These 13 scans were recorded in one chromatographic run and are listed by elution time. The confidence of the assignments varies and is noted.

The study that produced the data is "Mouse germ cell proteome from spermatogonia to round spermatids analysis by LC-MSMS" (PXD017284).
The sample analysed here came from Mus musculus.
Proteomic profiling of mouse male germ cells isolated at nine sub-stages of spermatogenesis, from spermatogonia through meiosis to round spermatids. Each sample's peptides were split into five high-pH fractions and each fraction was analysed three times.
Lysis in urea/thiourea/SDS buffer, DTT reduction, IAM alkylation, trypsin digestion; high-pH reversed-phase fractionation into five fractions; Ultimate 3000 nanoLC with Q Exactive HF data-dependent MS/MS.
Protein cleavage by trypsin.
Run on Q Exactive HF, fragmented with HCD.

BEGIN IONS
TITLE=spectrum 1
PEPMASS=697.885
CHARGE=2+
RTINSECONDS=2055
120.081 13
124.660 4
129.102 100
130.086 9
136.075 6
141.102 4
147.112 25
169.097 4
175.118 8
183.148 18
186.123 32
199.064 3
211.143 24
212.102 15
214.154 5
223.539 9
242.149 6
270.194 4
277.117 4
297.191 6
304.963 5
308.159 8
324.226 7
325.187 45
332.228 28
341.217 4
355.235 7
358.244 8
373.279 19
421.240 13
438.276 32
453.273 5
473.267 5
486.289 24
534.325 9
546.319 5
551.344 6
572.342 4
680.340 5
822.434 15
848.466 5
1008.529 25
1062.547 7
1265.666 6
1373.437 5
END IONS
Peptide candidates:
  KGSISVFEVDGKK as its M+1 isotope, probability 0.99
Explained intensity: 46%
Taxon: Mus musculus
Observed mass: 1393.755 Da (M+1 peak)
Assigned peaks: 120.081 imm F | 129.102 y1-H2O | 130.086 y1-NH3 | 147.112 y1 | 169.097 b2-NH3 | 186.123 b2 | 332.228 y3 | 473.267 b5 | 546.319 y5 | 572.342 b6 | 822.434 y7 | 1008.529 y9 | 1062.547 b10 | 1265.666 y12

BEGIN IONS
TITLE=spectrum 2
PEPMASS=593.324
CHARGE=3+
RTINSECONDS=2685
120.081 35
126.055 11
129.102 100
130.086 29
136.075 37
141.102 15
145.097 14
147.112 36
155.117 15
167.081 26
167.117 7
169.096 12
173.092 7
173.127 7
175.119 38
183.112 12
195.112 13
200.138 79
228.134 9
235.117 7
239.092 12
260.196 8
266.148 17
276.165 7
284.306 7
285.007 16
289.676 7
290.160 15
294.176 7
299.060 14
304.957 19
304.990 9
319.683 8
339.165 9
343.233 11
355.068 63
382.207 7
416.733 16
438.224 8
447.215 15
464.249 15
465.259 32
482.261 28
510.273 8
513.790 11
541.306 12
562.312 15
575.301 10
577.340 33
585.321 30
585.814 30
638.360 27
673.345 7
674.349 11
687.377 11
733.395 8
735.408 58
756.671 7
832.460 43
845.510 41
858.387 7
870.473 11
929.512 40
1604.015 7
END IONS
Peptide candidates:
  ATPSVPTPPPPPPPATPR as its M+1 isotope, probability 0.99
Explained intensity: 30%
Taxon: Mus musculus
Observed mass: 1776.950 Da (M+1 peak)
Assigned peaks: 145.097 a2 | 173.092 b2 | 175.119 y1 | 266.148 PPA internal | 319.683 y6²⁺ | 339.165 b4-H2O | 416.733 y8²⁺ | 464.249 PPPAT internal | 465.259 y9²⁺ | 482.261 PSVPT internal | 513.790 y10²⁺ | 541.306 y5 | 562.312 y11²⁺ | 638.360 y6 | 735.408 y7 | 832.460 y8 | 929.512 y9

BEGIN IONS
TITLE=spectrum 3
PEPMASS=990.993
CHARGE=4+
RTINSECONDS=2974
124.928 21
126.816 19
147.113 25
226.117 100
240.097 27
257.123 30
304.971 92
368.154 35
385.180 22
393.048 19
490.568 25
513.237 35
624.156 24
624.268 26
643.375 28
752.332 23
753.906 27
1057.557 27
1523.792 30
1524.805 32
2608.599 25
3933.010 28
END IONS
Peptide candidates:
  QQQQQQQQQQQQQQTSQVQVPQLQSQAQSPAQIK as its M+2 isotope, probability 0.45
Observed mass: 3959.943 Da (M+2 peak)
Assigned peaks: 147.113 y1 | 226.117 PQ internal | 240.097 b2-NH3 | 257.123 b2 | 368.154 b3-NH3 | 385.180 b3 | 513.237 b4 | 624.268 b5-NH3 | 643.375 y6 | 752.332 b6-NH3 | 753.906 y14-NH3²⁺ | 1057.557 y10 | 1523.792 y14 | 1524.805 y14 iso1

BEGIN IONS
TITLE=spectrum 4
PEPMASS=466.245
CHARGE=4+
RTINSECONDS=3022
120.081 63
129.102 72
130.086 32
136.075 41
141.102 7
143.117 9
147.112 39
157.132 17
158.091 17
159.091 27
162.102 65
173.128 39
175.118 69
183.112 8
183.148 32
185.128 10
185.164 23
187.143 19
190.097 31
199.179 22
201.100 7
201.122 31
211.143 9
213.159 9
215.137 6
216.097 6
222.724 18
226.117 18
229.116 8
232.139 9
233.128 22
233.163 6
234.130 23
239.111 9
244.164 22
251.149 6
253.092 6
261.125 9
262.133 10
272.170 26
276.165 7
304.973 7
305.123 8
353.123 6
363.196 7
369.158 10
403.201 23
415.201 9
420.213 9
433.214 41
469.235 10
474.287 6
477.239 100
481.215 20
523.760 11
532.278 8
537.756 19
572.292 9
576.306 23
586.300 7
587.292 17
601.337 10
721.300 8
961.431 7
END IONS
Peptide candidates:
  LDKSQIHDIVLVGGSTR plus an aluminium ion in place of three protons (+23.958 Da), site not determined, probability 0.90
Taxon: Mus musculus
Observed mass: 1860.951 Da
Assigned peaks: 158.091 y1-NH3 | 175.118 y1 | 201.122 a2 | 229.116 b2 | 276.165 y2 | 363.196 y3 | 420.213 y4 | 477.239 y5 | 481.215 b8²⁺ | 537.756 b9²⁺ | 572.292 b5 | 576.306 y6 | 587.292 b10²⁺ | 961.431 b8

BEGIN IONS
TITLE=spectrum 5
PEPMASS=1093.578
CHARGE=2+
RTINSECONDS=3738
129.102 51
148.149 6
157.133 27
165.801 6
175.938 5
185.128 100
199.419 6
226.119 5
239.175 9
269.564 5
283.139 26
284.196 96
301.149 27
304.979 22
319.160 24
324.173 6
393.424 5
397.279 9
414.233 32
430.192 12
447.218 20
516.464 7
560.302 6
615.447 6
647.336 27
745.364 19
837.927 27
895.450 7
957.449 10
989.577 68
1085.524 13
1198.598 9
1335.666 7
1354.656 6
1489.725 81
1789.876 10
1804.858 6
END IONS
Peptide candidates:
  ALVLN(deam)GKPGHLQFYSLQGDK, probability 0.90
Explained intensity: 76%
Taxon: Mus musculus
Observed mass: 2185.141 Da
Assigned peaks: 129.102 y1-H2O | 157.133 a2 | 185.128 b2 | 284.196 b3 | 301.149 y3-H2O | 319.160 y3 | 397.279 b4 | 414.233 LN(deam)GK internal | 430.192 y4-NH3 | 447.218 y4 | 560.302 y5 | 647.336 y6 | 745.364 y13²⁺ | 837.927 y15²⁺ | 895.450 y16²⁺ | 957.449 y8 | 1085.524 y9 | 1198.598 y10 | 1335.666 y11 | 1489.725 y13 | 1789.876 y16

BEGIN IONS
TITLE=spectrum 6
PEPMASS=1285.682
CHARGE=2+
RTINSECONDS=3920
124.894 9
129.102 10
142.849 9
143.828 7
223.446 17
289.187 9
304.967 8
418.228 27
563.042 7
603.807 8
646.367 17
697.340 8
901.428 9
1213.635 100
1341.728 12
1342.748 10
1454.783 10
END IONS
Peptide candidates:
  LTGAGGGGC(cam)GITLLKPGLEQATVEAAK as its M+1 isotope, probability 0.60
Observed mass: 2569.349 Da (M+1 peak)
Assigned peaks: 129.102 y1-H2O | 289.187 y3 | 418.228 y4 | 901.428 b11 | 1213.635 y12 | 1341.728 y13

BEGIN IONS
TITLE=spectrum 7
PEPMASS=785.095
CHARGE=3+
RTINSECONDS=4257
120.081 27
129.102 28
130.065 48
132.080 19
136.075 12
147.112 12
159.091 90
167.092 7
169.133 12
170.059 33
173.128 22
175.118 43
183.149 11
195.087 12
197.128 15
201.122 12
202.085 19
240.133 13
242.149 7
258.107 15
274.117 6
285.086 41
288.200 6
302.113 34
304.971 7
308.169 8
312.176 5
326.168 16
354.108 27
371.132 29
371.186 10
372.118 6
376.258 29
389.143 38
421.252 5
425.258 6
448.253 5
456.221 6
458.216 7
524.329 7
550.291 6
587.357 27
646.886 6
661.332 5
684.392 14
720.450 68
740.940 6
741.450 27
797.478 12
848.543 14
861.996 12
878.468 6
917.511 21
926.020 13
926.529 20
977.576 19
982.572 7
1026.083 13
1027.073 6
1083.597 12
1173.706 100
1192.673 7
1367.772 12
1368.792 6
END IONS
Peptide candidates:
  WDSIQELLGHPVEKPVVLHR as its M+1 isotope, probability 0.99
Explained intensity: 64%
Taxon: Mus musculus
Observed mass: 2352.263 Da (M+1 peak)
Assigned peaks: 159.091 imm W | 167.092 GH-CO internal | 169.133 PV-CO internal | 173.128 SI-CO internal | 175.118 y1 | 195.087 GH internal | 197.128 PV internal | 201.122 SI internal | 242.149 IQ internal | 258.107 QE internal | 274.117 a2 | 302.113 b2 | 308.169 LGH internal | 312.176 y2 | 326.168 PVE internal | 371.132 b3-H2O | 389.143 b3 | 421.252 LLGH internal | 425.258 y3 | 524.329 y4 | 587.357 y10²⁺ | 646.886 y11-H2O²⁺ | 684.392 y12²⁺ | 720.450 y6 | 740.940 y13²⁺ | 797.478 y14²⁺ | 848.543 y7 | 861.996 y15²⁺ | 917.511 y16-NH3²⁺ | 926.020 y16²⁺ | 926.529 y16²⁺ iso1 | 977.576 y8 | 982.572 y17²⁺ | 1026.083 y18²⁺ | 1083.597 y19²⁺ | 1173.706 y10 | 1367.772 y12

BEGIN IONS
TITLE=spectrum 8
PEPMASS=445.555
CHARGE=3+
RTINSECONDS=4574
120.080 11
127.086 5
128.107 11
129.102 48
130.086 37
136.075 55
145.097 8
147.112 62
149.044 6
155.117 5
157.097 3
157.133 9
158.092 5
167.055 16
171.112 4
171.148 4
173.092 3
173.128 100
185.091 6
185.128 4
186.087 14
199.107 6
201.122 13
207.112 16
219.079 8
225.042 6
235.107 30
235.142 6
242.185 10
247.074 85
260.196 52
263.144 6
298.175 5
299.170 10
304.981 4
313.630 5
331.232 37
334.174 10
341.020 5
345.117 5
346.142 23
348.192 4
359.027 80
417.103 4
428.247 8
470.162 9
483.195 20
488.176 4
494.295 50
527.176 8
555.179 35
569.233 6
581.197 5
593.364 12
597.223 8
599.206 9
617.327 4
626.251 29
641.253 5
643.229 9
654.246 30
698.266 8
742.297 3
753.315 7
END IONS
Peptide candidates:
  TVTAMDVVYALK, carrying an aluminium ion in place of three protons (+23.958 Da) at an undetermined site, probability 0.90
Observed mass: 1333.643 Da
Assigned peaks: 129.102 y1-H2O | 130.086 y1-NH3 | 136.075 imm Y | 147.112 y1 | 173.128 a2 | 201.122 b2 | 242.185 y2-H2O | 260.196 y2 | 331.232 y3 | 334.174 VYA internal | 348.192 YAL internal | 494.295 y4 | 593.364 y5 | 643.229 b6 | 742.297 b7

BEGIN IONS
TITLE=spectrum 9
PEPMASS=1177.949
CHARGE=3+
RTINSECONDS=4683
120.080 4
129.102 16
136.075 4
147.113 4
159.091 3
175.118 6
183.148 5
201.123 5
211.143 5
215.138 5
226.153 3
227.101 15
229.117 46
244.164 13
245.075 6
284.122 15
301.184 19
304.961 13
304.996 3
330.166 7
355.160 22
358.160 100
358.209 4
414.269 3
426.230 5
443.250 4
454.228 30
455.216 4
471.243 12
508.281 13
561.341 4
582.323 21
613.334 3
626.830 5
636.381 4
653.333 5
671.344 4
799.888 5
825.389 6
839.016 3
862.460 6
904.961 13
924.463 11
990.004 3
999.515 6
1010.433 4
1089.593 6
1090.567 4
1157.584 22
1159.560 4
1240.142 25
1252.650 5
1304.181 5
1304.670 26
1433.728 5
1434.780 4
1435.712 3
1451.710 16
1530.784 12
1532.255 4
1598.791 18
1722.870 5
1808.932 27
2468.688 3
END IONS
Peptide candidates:
  IDELPEGAVKPPANKYPIFFFGTHETAFLGPK as its M+1 isotope, probability 0.99
Explained intensity: 85%
Taxon: Mus musculus
Observed mass: 3530.825 Da (M+1 peak)
Assigned peaks: 120.080 imm F | 129.102 y1-H2O | 136.075 imm Y | 147.113 y1 | 183.148 LP-CO internal | 201.123 a2 | 211.143 LP internal | 226.153 y2-H2O | 227.101 PE internal | 229.117 b2 | 244.164 y2 | 245.075 DE internal | 284.122 PEG internal | 301.184 y3 | 330.166 a3 | 355.160 PEGA internal | 358.160 b3 | 358.209 y7-H2O²⁺ | 414.269 y4 | 443.250 a4 | 454.228 PEGAV internal | 471.243 b4 | 508.281 PPANK internal | 561.341 y5 | 582.323 PEGAVK internal | 671.344 PPANKY internal | 799.888 y14²⁺ | 825.389 b8 | 862.460 y8 | 904.961 y16²⁺ | 924.463 b9 | 999.515 y9 | 1157.584 y11 | 1240.142 y22²⁺ | 1304.181 y23²⁺ | 1304.670 y12 | 1433.728 y13-H2O | 1451.710 y13 | 1530.784 y28²⁺ | 1598.791 y14 | 1722.870 b16 | 1808.932 y16

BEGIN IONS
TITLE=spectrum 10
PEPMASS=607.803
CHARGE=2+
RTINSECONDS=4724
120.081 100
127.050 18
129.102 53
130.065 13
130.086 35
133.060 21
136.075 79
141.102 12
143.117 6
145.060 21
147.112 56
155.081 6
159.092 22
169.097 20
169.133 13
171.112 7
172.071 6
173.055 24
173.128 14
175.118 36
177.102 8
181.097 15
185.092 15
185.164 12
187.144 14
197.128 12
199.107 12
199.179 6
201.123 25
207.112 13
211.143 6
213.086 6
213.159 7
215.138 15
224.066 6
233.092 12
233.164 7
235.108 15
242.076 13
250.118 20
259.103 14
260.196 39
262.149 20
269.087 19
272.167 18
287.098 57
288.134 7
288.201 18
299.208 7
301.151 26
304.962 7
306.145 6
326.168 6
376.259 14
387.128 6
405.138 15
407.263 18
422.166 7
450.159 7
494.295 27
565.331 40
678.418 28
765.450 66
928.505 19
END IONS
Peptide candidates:
  N(deam)GNYSLASFLK, probability 0.90
  NGN(deam)YSLASFLK, probability 0.05
The peaks do not settle the modification site.
Explained intensity: 61%
Taxon: Mus musculus
Observed mass: 1213.591 Da
Assigned peaks (first sequence): 120.081 imm F | 129.102 y1-H2O | 130.086 y1-NH3 | 136.075 imm Y | 145.060 a2 | 147.112 y1 | 172.071 GN internal | 173.055 b2 | 173.128 SL-CO internal | 201.123 SL internal | 207.112 SF-CO internal | 235.108 SF internal | 259.103 a3 | 260.196 y2 | 269.087 b3-H2O | 287.098 b3 | 288.134 ASF-H2O internal | 306.145 ASF internal | 407.263 y3 | 422.166 a4 | 450.159 b4 | 494.295 y4 | 565.331 y5 | 678.418 y6 | 765.450 y7 | 928.505 y8

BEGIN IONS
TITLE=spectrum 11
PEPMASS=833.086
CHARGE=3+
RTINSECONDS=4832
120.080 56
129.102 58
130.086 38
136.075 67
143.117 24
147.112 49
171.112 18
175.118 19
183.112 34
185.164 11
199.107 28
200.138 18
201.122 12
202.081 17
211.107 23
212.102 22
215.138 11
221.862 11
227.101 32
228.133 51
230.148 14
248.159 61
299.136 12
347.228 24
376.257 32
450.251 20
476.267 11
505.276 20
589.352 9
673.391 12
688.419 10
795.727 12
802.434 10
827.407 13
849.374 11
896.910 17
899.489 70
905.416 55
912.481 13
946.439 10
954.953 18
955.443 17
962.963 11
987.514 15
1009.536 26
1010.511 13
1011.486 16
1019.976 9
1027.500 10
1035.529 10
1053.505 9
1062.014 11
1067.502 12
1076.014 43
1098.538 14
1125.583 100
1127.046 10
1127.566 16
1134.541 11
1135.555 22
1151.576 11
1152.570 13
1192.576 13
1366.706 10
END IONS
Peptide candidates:
  LNSNTQVVLLSATMPSDVLEVTK and a calcium ion in place of two protons (+37.947 Da), position not fixed by the fragments, probability 0.40
Observed mass: 2496.236 Da
Assigned peaks: 129.102 y1-H2O | 130.086 y1-NH3 | 147.112 y1 | 200.138 a2 | 211.107 b2-NH3 | 228.133 b2 | 230.148 y2-H2O | 248.159 y2 | 347.228 y3 | 476.267 y4 | 589.352 y5 | 688.419 y6 | 827.407 precursor-NH3³⁺ | 1127.046 y21-NH3²⁺ | 1135.555 y21²⁺ | 1192.576 y22²⁺

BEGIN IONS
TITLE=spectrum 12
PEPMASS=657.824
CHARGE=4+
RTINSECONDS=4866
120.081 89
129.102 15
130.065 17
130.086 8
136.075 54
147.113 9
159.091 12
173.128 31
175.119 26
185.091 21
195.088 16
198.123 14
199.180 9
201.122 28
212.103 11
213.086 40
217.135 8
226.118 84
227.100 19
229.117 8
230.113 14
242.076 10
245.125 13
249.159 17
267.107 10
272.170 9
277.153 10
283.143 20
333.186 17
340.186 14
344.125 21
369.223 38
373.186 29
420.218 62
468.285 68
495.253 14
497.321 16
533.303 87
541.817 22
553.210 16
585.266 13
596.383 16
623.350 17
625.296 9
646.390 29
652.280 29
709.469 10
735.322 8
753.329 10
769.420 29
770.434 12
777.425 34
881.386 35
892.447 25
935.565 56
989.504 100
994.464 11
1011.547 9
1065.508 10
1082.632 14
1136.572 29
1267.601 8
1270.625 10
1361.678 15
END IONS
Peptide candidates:
  GHN(deam)GWVTQIATTPQFPDMILSASR, probability 0.95
Explained intensity: 65%
Taxon: Mus musculus
Observed mass: 2627.267 Da
Assigned peaks: 120.081 imm F | 159.091 imm W | 173.128 VT-CO internal | 175.119 y1 | 185.091 PD-CO internal | 195.088 b2 | 198.123 PQ-CO internal | 201.122 VT internal | 212.103 TQ-H2O internal | 213.086 PD internal | 226.118 PQ internal | 230.113 TQ internal | 245.125 y2-NH3 | 333.186 y3 | 344.125 PDM internal | 373.186 PQF internal | 420.218 y4 | 495.253 y9²⁺ | 533.303 y5 | 553.210 b5 | 585.266 PQFPD internal | 625.296 b12-H2O²⁺ | 646.390 y6 | 652.280 b6 | 735.322 b7-H2O | 753.329 b7 | 777.425 y7 | 881.386 b8 | 892.447 y8 | 989.504 y9 | 994.464 b9 | 1065.508 b10 | 1136.572 y10 | 1267.601 b12 | 1361.678 y12

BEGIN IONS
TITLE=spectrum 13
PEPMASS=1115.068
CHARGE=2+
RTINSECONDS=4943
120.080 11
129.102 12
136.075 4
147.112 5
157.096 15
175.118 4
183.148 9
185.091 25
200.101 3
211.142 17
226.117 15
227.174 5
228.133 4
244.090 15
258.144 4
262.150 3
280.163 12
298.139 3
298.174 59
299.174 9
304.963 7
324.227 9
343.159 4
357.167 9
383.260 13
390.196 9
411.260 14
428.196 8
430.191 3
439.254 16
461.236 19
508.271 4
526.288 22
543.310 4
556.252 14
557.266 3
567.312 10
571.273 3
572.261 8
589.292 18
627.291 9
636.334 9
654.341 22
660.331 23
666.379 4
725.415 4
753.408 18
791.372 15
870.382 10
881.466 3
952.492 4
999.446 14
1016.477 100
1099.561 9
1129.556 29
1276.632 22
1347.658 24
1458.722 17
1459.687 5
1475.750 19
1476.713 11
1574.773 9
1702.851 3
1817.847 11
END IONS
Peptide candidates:
  SPLLDQVQAFLPQMAQANEK as its M+1 isotope, probability 0.99
Explained intensity: 91%
Taxon: Mus musculus
Observed mass: 2228.121 Da (M+1 peak)
Assigned peaks: 120.080 imm F | 129.102 y1-H2O | 147.112 y1 | 157.096 a2 | 183.148 PL-CO internal | 185.091 b2 | 200.101 QA internal | 211.142 PL internal | 226.117 PQ internal | 227.174 LL internal | 228.133 QV internal | 244.090 DQ internal | 258.144 y2-H2O | 280.163 b3-H2O | 298.174 b3 | 324.227 PLL internal | 343.159 DQV internal | 383.260 a4 | 390.196 y3 | 411.260 b4 | 428.196 PQMA internal | 439.254 PLLD internal | 461.236 y4 | 508.271 b5-H2O | 526.288 b5 | 556.252 PQMAQ internal | 567.312 PLLDQ internal | 571.273 y5-H2O | 572.261 y5-NH3 | 589.292 y5 | 627.291 PQMAQA internal | 636.334 b6-H2O | 654.341 b6 | 660.331 y6 | 666.379 PLLDQV internal | 725.415 a7 | 753.408 b7 | 791.372 y7 | 881.466 b8 | 952.492 b9 | 999.446 y9-NH3 | 1016.477 y9 | 1099.561 b10 | 1129.556 y10 | 1276.632 y11 | 1347.658 y12 | 1458.722 y13-NH3 | 1475.750 y13 | 1574.773 y14 | 1702.851 y15 | 1817.847 y16